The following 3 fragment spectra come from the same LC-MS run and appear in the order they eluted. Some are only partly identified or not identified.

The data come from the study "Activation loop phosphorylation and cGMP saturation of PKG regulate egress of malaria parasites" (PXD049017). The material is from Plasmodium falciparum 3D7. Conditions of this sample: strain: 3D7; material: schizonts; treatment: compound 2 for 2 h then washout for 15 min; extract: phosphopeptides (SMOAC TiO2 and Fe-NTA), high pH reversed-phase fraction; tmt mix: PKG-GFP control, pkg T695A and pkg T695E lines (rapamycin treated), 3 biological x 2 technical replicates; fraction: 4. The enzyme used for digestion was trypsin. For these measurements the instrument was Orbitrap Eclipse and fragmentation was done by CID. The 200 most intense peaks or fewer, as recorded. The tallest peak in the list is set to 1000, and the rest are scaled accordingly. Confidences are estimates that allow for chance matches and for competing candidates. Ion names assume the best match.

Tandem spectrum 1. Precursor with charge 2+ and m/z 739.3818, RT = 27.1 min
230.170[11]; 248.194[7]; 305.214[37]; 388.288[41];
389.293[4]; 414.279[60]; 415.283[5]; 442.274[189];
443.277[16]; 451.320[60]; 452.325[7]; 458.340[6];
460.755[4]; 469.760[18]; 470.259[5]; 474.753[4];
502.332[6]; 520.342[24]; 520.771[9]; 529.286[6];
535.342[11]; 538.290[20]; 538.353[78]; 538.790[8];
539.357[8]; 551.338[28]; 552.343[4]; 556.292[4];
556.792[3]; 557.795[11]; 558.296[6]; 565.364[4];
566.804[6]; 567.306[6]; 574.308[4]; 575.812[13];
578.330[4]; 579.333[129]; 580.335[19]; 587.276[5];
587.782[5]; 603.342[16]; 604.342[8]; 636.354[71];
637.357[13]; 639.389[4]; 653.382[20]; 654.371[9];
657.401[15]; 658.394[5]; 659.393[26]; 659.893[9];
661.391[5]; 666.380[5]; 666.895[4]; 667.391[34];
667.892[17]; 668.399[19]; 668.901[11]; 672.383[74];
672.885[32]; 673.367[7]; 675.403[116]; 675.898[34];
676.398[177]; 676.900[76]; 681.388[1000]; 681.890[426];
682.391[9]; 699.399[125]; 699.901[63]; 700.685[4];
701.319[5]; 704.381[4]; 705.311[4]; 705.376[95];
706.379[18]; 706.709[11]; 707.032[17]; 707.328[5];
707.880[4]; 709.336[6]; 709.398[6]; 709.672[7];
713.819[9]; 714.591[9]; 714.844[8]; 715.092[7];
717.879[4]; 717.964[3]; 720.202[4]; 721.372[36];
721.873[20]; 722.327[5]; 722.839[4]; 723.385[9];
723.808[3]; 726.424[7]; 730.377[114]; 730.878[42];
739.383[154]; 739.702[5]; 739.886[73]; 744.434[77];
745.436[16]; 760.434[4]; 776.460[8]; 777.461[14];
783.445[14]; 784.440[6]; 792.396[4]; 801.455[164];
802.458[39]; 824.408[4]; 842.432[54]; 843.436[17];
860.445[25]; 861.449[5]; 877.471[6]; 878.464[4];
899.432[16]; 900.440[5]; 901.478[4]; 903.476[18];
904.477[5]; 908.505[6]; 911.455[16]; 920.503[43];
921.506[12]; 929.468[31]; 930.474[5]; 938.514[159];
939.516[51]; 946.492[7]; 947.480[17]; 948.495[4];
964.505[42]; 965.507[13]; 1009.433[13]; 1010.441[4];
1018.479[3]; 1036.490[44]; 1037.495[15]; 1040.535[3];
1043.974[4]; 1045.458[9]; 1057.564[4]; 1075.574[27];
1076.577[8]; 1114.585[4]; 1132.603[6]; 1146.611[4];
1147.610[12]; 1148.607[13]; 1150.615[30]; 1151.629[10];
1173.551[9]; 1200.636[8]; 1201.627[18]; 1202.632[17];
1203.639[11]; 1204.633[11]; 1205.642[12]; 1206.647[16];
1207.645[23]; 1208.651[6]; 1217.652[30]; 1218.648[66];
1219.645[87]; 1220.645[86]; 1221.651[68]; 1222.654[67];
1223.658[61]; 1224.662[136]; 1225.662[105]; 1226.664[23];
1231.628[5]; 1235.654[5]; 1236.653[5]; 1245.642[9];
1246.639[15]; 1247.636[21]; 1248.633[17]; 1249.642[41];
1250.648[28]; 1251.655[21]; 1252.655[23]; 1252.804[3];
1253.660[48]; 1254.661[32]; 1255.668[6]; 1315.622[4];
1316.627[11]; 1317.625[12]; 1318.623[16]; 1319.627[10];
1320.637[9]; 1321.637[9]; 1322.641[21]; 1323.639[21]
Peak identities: 451.320 = y1 +K[+304.2071], 538.353 = y2 +S, 899.432 = y5 +GS[+79.9663]H, 1036.490 = y6 +H, 442.274 = b1 +[+304.2071]-H, 579.333 = b2 +H, 636.354 = b3 +G, 520.342 = y2-H2O, 657.401 = y3-H2O, 744.434 = y4-H3PO4, 801.455 = y5-H3PO4, 938.514 = y6-H3PO4, 1018.479 = y6-H2O, 469.760 = y6-H3PO4 2+, 705.376 = b4-H3PO4, 842.432 = b5-H3PO4, 929.468 = b6-H3PO4, 1009.433 = b6-H2O, 414.279 = a1, 551.338 = a2, 730.377 = prec-H2O 2+, 739.383 = prec 2+, 305.214 = whole tag, 415.283 = a1 isotope, 443.277 = b1 isotope, 452.325 = y1 isotope, 470.259 = y6-H3PO4 2+ isotope, 539.357 = y2 isotope, 552.343 = a2 isotope, 580.335 = b2 isotope, 637.357 = b3 isotope, 706.379 = b4-H3PO4 isotope, 730.878 = prec-H2O 2+ isotope, 739.886 = prec 2+ isotope, 745.436 = y4-H3PO4 isotope, 802.458 = y5-H3PO4 isotope, 843.436 = b5-H3PO4 isotope, 900.440 = y5 isotope, 930.474 = b6-H3PO4 isotope, 939.516 = y6-H3PO4 isotope, 1010.441 = b6-H2O isotope, 1037.495 = y6 isotope
Shortlist:
- [+304.2071]-HHGS[+79.9663]HSK[+304.2071] - probable
Molecular formula: C48[13C]14H99N16[15N]4O19P | Share of listed intensity explained: 31% | Cleavages seen: 5 of 6 | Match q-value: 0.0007

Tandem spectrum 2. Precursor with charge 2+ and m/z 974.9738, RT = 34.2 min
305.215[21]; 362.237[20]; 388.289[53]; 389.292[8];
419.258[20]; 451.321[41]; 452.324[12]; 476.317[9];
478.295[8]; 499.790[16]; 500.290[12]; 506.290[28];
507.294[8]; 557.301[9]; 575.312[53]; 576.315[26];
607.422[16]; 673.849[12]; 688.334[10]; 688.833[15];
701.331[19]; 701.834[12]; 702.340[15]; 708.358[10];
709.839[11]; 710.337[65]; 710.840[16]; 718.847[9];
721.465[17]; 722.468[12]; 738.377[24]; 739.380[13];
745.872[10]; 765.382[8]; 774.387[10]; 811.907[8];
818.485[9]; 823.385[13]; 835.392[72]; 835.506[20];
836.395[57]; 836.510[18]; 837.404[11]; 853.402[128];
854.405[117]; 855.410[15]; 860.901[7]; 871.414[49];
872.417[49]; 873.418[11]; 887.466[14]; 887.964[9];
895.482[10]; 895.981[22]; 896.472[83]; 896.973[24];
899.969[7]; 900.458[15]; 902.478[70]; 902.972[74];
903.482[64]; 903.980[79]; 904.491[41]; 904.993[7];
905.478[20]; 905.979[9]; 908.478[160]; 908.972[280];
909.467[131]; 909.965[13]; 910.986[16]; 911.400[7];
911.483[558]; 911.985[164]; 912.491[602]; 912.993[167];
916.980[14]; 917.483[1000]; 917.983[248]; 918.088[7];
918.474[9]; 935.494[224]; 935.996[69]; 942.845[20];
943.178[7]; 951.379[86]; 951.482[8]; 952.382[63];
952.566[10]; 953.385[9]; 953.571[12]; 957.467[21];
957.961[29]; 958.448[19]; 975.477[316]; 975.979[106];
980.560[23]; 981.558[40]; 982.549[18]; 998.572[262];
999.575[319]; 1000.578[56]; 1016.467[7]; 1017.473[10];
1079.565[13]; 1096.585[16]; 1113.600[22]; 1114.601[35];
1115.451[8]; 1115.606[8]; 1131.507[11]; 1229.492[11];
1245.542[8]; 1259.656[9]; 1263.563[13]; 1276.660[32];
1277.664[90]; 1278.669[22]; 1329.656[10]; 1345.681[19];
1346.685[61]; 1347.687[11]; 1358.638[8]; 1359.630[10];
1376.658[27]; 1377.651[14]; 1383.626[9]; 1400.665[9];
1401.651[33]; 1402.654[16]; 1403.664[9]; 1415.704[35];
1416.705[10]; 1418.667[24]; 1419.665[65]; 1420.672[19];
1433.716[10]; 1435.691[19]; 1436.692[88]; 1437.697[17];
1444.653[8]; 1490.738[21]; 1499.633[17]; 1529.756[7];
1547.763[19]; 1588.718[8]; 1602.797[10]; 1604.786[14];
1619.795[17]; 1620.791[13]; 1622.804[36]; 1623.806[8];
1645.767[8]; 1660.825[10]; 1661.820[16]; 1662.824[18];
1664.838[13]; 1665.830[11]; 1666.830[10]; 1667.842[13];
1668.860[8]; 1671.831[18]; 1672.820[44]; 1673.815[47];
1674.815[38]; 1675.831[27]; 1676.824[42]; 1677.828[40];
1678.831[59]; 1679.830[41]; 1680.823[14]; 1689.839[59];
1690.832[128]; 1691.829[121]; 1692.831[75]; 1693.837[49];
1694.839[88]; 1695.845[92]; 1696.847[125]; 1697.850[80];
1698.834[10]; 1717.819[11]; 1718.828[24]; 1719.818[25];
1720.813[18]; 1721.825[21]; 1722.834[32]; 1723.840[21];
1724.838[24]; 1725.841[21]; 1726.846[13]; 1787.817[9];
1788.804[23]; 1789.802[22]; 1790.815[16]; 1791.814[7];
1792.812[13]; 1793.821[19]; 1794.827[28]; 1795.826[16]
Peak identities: 451.321 = y1 +K[+304.2071], 607.422 = y2 +R, 721.465 = y3 +N, 835.506 = y4 +N, 998.572 = y5 +Y, 499.790 = y5 2+, 1113.600 = y6 +D, 557.301 = y6 2+, 1276.660 = y7 +Y, 362.237 = b1 +[+304.2071]-G, 419.258 = b2 +G, 506.290 = b3 +S, 951.379 = b6 +S[+79.9663]YD, 818.485 = y4-NH3, 1345.681 = y8-H3PO4, 575.312 = b4-H3PO4, 738.377 = b5-H3PO4, 853.402 = b6-H3PO4, 1016.467 = b7-H3PO4, 1400.665 = b10-H3PO4, 478.295 = a3, 305.215 = whole tag, 452.324 = y1 isotope, 500.290 = y5 2+ isotope, 507.294 = b3 isotope, 576.315 = b4-H3PO4 isotope, 722.468 = y3 isotope, 739.380 = b5-H3PO4 isotope, 836.510 = y4 isotope, 854.405 = b6-H3PO4 isotope, 855.410 = b6-H3PO4 2nd isotope, 952.382 = b6 isotope, 953.385 = b6 2nd isotope, 999.575 = y5 isotope, 1000.578 = y5 2nd isotope
Shortlist:
- [+304.2071]-GGSS[+79.9663]YDYNNRK[+304.2071] - probable
Molecular formula: C68[13C]14H128N19[15N]4O29P | Share of listed intensity explained: 16% | Cleavages seen: 10 of 10 | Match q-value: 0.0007

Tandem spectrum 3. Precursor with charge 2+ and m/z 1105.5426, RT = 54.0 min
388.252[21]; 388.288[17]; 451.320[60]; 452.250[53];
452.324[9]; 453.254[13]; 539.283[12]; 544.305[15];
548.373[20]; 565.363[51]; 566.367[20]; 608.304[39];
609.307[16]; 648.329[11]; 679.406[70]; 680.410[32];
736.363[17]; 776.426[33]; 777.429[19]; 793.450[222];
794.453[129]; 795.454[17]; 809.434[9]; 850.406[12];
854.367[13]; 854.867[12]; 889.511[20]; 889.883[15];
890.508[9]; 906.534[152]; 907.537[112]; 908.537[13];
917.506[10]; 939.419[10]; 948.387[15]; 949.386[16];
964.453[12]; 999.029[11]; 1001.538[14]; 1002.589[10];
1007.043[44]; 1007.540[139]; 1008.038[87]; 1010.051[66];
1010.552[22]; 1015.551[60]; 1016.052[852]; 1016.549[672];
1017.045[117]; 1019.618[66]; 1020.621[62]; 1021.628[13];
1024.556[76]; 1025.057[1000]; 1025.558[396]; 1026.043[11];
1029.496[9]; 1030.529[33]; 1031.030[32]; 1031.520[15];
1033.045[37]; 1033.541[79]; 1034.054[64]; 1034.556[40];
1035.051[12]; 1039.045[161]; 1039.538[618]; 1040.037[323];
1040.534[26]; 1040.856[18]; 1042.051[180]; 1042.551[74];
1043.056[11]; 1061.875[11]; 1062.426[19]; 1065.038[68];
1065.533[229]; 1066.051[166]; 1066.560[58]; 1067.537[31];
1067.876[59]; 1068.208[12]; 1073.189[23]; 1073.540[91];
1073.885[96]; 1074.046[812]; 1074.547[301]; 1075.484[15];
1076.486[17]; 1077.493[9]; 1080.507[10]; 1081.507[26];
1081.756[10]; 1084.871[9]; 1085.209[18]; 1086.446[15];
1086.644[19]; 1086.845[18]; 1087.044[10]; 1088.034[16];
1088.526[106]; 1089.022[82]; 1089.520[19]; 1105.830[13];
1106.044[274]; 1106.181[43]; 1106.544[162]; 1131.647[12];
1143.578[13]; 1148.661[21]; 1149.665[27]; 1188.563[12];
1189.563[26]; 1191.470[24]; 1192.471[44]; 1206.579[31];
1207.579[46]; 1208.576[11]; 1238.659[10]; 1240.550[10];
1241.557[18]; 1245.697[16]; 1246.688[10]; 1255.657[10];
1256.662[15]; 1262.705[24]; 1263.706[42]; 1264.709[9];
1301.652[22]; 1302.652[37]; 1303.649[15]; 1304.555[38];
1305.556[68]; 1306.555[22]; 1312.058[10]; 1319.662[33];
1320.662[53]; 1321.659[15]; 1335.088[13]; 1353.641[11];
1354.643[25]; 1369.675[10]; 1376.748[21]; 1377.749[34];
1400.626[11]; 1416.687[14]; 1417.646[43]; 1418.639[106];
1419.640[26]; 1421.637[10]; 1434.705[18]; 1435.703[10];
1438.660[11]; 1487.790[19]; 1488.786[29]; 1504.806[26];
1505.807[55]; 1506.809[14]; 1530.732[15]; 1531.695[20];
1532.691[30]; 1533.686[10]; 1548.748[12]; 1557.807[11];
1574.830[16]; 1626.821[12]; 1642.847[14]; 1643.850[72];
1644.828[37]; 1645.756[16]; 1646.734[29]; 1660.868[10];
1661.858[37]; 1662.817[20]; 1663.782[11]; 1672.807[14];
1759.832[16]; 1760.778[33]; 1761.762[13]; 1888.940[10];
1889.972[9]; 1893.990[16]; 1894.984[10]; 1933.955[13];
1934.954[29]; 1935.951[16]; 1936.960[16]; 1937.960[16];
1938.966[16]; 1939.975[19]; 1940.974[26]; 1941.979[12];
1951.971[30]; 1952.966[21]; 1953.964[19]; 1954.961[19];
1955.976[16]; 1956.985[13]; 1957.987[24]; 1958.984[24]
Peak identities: 451.320 = y1 +K[+304.2071], 565.363 = y2 +N, 679.406 = y3 +N, 793.450 = y4 +N, 906.534 = y5 +I, 1019.618 = y6 +I, 1148.661 = y7 +E, 1262.705 = y8 +N, 1376.748 = y9 +N, 1504.806 = y10 +Q, 452.250 = b1 +[+304.2071]-M[+15.9949], 539.283 = b2 +S, 948.387 = b5 +S[+79.9663]QN, 1062.426 = b6 +N, 1191.470 = b7 +E, 1304.555 = b8 +I, 1417.646 = b9 +I, 776.426 = y4-NH3, 889.511 = y5-NH3, 1002.589 = y6-NH3, 1487.790 = y10-NH3, 1660.868 = y12-H3PO4, 608.304 = b3-H3PO4, 736.363 = b4-H3PO4, 850.406 = b5-H3PO4, 964.453 = b6-H3PO4, 1206.579 = b8-H3PO4, 1240.550 = b8-CH4SO, 1319.662 = b9-H3PO4, 1353.641 = b9-CH4SO, 1073.540 = prec-CH4SO 2+, 452.324 = y1 isotope, 453.254 = b1 isotope, 566.367 = y2 isotope, 609.307 = b3-H3PO4 isotope, 680.410 = y3 isotope, 777.429 = y4-NH3 isotope, 794.453 = y4 isotope, 795.454 = y4 2nd isotope, 890.508 = y5-NH3 isotope, 907.537 = y5 isotope, 908.537 = y5 2nd isotope, 949.386 = b5 isotope, 1020.621 = y6 isotope, 1021.628 = y6 2nd isotope, 1149.665 = y7 isotope, 1207.579 = b8-H3PO4 isotope, 1208.576 = b8-H3PO4 2nd isotope, 1377.749 = y9 isotope, 1488.786 = y10-NH3 isotope
Shortlist:
- [+304.2071]-M[+15.9949]SS[+79.9663]QNNEIINNNK[+304.2071] - uncertain
- [+304.2071]-M[+15.9949]S[+79.9663]SQNNEIINNNK[+304.2071] - outside chance
The site of the modification is ambiguous.